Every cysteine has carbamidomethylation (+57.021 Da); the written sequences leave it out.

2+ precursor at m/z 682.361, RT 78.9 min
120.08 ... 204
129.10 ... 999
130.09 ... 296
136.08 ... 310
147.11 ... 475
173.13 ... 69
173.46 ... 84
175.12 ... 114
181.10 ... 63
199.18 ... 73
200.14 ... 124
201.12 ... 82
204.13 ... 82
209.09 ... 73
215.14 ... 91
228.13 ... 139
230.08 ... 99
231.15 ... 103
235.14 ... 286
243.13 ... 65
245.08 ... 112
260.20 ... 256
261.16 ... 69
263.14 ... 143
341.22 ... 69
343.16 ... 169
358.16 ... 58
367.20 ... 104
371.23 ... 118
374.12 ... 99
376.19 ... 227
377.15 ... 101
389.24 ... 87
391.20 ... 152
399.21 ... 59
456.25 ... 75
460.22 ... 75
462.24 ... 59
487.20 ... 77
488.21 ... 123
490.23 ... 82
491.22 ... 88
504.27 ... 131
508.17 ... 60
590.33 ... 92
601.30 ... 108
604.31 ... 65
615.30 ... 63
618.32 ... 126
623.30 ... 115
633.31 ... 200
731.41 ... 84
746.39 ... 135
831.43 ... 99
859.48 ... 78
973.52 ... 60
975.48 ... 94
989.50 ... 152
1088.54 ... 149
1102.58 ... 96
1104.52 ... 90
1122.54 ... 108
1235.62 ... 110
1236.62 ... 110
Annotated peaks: 129.10 is y1-H2O; 147.11 is y1; 130.09 is y1-NH3; 260.20 is y2; 120.08 is imm. F; 633.31 is y5; 343.16 is int(DNL); 391.20 is b3; 1088.54 is y9; 746.39 is y6; 504.27 is y4; 618.32 is b5; 488.21 is b4-NH3; 371.23 is y3-H2O; 1236.62 is y10 iso1; 1235.62 is y10; 601.30 is b5-NH3; 377.15 is int(FDN); 374.12 is int(EDE); 975.48 is b8; 590.33 is a5; 1104.52 is b9; 389.24 is y3; 731.41 is b6; 490.23 is int(FDNL); 859.48 is y7; 487.20 is int(IEDE); 456.25 is int(DNLI); 341.22 is int(NLI); 615.30 is y5-H2O; 973.52 is y8; 358.16 is int(IED)
Candidate: KFDNLIEDEIK
Certainty: 99%
Modifications: none; Chemical formula: C61H98N14O21; Theoretical neutral mass: 1362.7031 Da; Bond coverage: 10 of 10; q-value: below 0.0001; Protein: Oxidoreductase, aldo/keto reductase family protein (HMPREF0397_1947, D5RFG2); Protein positions: 207-217; Protein's organism: Fusobacterium nucleatum; Neutral mass: 1362.707 Da

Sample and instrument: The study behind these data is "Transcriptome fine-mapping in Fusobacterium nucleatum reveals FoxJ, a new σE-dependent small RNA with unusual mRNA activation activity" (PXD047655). The sample was prepared from Fusobacterium nucleatum subsp. nucleatum ATCC 23726. Experimental condition: strain: ATCC 23726; material: cells; genome: NZ_CP028109.1. The peptides result from digestion with trypsin. Instrument and fragmentation method: Orbitrap Fusion, HCD.